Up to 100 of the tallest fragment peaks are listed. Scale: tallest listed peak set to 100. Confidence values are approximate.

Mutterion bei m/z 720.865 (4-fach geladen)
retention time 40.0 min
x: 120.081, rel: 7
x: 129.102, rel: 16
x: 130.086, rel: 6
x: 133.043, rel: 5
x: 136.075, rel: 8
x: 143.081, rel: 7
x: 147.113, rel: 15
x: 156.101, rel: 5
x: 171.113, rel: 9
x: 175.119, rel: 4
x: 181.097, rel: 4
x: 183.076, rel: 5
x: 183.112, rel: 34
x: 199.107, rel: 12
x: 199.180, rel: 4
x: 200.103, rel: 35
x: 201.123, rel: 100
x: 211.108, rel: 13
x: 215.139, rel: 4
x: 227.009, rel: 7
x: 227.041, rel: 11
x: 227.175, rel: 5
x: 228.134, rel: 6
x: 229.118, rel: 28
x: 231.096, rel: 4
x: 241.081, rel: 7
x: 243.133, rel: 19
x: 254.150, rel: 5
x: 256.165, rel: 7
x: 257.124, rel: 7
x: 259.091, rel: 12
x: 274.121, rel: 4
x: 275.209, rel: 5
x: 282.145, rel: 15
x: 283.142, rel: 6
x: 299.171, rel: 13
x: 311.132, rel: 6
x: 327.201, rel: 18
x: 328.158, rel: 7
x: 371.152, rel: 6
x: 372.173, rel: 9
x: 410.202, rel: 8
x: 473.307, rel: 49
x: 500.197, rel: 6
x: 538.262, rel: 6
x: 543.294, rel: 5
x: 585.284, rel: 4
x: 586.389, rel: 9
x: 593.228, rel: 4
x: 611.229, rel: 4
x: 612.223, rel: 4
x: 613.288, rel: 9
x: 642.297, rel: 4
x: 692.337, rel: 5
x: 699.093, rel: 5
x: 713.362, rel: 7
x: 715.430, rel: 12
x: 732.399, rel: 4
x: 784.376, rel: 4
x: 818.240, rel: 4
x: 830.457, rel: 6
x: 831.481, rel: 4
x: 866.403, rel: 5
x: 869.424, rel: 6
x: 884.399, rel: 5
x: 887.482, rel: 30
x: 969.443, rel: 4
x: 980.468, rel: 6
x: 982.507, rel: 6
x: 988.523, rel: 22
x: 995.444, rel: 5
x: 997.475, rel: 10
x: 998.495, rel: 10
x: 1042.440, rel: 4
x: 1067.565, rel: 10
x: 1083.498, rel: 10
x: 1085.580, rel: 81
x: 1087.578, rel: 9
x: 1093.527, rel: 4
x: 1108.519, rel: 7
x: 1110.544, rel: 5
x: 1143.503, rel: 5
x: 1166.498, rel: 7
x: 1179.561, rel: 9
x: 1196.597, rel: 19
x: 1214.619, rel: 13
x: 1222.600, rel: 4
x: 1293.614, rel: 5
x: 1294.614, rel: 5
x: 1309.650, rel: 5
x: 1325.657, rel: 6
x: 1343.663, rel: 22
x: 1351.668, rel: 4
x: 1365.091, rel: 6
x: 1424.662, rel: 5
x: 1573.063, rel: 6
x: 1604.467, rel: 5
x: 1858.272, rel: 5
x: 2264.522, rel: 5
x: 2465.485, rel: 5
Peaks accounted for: imm(F) at 120.081; y1-H2O at 129.102; y1-NH3 at 130.086; y1 at 147.113; int. VA at 171.113; int. PT-H2O at 181.097; int. PT at 199.107; int. LI-CO at 199.180; int. AQ at 200.103; a2 at 201.123; b2-H2O at 211.108; int. IE-CO at 215.139; int. LI at 227.175; int. GGL at 228.134; b2 at 229.118; int. EE-CO at 231.096; int. EE-H2O at 241.081; int. IE at 243.133; int. QQ at 257.124; int. EE at 259.091; y2 at 275.209; b3-H2O at 282.145; int. VAQ at 299.171; int. PTK at 327.201; int. AQQ at 328.158; int. PTGD at 371.152; int. IEE at 372.173; b4-H2O at 410.202; y4 at 473.307; int. PTGDE at 500.197; b5-H2O at 538.262; y10(2+) at 543.294; y5 at 586.389; y6 at 715.430; y7 at 830.457; y8 at 887.482; y9 at 988.523; b9-NH3 at 995.444; b19(2+) at 997.475; y10-H2O at 1067.565; b21(2+) at 1083.498; y10 at 1085.580; b11-H2O at 1179.561; y11-H2O at 1196.597; y11 at 1214.619; b25-H2O(2+) at 1294.614; y12-H2O at 1325.657; y12 at 1343.663
Call: EVAQQFTHAGQGGLIEEPTGDELPTKK
Confidence in the match: strong
Other candidates: none
Modifications: none; Theoretical neutral mass: 2879.4301 Da; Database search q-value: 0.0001; Measured neutral mass: 2879.431 Da; Stretches of unproven order: E1-V2, A3-I15, P24-T25

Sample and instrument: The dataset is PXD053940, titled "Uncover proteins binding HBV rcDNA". The analysed material came from Homo sapiens. Sample conditions: strain: HepG2-NTCP-K7; material: cell extract; time: 5 min; extract: streptavidin bead pull-down, urea elution. Digestion: trypsin. The instrument was Orbitrap Exploris 480, and the fragmentation method was HCD.